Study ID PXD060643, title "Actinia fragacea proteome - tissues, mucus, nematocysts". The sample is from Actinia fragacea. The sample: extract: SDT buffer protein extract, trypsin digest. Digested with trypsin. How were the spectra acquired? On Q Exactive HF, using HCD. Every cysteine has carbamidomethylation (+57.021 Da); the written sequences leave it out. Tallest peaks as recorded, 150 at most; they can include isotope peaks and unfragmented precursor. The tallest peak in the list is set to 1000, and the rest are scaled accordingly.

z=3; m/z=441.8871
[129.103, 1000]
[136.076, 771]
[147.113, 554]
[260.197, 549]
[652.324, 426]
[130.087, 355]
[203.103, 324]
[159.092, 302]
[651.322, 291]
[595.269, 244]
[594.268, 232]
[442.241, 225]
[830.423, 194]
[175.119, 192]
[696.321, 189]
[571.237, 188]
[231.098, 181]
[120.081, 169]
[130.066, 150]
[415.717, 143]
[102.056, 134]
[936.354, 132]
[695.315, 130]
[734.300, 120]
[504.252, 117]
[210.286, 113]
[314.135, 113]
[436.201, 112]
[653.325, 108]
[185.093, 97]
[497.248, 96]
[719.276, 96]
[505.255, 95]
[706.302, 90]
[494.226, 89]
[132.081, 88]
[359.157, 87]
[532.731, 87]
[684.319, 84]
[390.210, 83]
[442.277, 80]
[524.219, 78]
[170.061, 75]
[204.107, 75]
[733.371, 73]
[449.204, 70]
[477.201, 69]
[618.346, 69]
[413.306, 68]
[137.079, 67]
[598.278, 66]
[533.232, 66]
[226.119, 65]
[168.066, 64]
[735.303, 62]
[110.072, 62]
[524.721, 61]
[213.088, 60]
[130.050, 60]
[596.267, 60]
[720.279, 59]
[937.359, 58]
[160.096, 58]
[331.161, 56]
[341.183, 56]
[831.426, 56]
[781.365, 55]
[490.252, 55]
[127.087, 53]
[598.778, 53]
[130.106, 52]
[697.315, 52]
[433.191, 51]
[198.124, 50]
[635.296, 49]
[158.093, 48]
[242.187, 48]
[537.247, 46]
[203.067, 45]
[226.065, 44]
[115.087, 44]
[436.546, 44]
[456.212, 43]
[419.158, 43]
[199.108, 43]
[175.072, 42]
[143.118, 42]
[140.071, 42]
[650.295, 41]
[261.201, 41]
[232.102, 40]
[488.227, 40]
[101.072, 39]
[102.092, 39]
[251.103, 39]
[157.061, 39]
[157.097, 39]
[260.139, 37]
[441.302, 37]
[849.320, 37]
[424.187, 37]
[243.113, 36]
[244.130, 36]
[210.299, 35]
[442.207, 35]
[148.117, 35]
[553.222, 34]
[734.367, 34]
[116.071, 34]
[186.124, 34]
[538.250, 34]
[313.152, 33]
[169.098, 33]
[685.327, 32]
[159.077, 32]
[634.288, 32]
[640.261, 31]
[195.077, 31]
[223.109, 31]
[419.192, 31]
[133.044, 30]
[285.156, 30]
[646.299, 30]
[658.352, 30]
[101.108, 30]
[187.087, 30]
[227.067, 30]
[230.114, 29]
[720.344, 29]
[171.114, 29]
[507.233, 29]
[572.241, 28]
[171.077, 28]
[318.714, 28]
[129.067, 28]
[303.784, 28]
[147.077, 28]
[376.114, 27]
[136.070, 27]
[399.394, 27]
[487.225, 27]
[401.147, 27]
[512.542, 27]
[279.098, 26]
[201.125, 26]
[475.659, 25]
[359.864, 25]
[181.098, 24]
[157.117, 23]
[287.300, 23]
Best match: KSDYPN(+0.98)KDDIK (confidence 99%)
Modifications: deamidation on N6
Precursor mass error: +3.1 ppm
Bonds covered: 8 of 10
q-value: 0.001
Protein match: Uncharacterized protein LOC116296661 (LOC116296661, A0A6P8I7A6)
Residues: 19-29
Order not shown by the fragments: S2-D3
Peak assignments: y1 at 147.113; y2 at 260.197; y4 at 490.252; y5 at 618.346; y6 at 733.371; y7 at 830.423; y7^2 at 415.717; y8^2 at 497.248; y10^2 at 598.278; b3 at 331.161; b4 at 494.226; b6 at 706.302; b9^2 at 532.731; y1-18 at 129.103; y1-17 at 130.087; y2-18 at 242.187; b2-18 at 198.124; b2-17 at 199.108; b3-18 at 313.152; b3-17 at 314.135; b4-17 at 477.201; b9-17^2 at 524.219; a1 at 101.108; internal-PN(+0.98)K at 341.183; internal-N(+0.98)KD at 359.157; internal-PN(+0.98)KD at 456.212; internal-PN(+0.98)KDD at 571.237; internal-PN(+0.98)KDDI at 684.319; imm. Y at 136.076; imm. Y+i at 137.079; y1+i at 148.117; y2+i at 261.201; b9-17^2+i at 524.721; b9^2+i at 533.232; internal-PN(+0.98)KDD+i at 572.241; y10^2+i at 598.778; internal-PN(+0.98)KDDI+i at 685.327; y7+i at 831.426